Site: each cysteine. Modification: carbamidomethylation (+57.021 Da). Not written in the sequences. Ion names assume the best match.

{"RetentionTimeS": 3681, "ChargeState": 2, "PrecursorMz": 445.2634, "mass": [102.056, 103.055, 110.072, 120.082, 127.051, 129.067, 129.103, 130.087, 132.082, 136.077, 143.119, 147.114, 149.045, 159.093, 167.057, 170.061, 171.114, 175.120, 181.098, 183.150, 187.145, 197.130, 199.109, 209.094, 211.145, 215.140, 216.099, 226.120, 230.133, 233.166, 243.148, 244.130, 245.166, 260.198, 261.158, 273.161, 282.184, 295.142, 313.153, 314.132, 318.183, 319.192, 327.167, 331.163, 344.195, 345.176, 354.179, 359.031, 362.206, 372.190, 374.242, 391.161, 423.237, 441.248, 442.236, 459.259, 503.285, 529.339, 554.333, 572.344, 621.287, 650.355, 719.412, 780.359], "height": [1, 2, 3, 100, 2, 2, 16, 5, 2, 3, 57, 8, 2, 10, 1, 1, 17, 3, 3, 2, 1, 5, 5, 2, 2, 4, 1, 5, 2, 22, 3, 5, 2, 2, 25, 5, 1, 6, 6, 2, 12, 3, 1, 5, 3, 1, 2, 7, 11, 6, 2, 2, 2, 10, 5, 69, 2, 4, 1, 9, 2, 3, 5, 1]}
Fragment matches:
147.114 → y1
261.158 → y2
362.206 → y3
459.259 → y4
230.133 → y4 2+
572.344 → y5
719.412 → y6
171.114 → b2
318.183 → b3
129.103 → y1-H2O
130.087 → y1-NH3
243.148 → y2-H2O
244.130 → y2-NH3
344.195 → y3-H2O
345.176 → y3-NH3
441.248 → y4-H2O
442.236 → y4-NH3
554.333 → y5-H2O
143.119 → a2
181.098 → int(PT-H2O)
183.150 → int(IP-CO)
199.109 → int(PT)
211.145 → int(IP)
216.099 → int(TN)
295.142 → int(PTN-H2O)
313.153 → int(PTN)
120.082 → immonium F
Putative peptide: GLFIPTNK (very high, 99%)
Mods: none
Formula: C42H68N10O11
Precursor mass error: +6.0 ppm
Explained intensity: 75%
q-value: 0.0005
Source protein: diacylglycerol cholinephosphotransferase (EPT1, Q59M00)
Taxon: Candida albicans
Neutral mass: 888.512 Da

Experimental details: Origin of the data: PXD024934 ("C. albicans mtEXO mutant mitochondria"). The analysed material came from Candida albicans. Sample conditions: material: isolated mitochondria; extract: FASP trypsin digest. Protease used: trypsin. Data were collected with HCD fragmentation on LTQ Orbitrap Elite.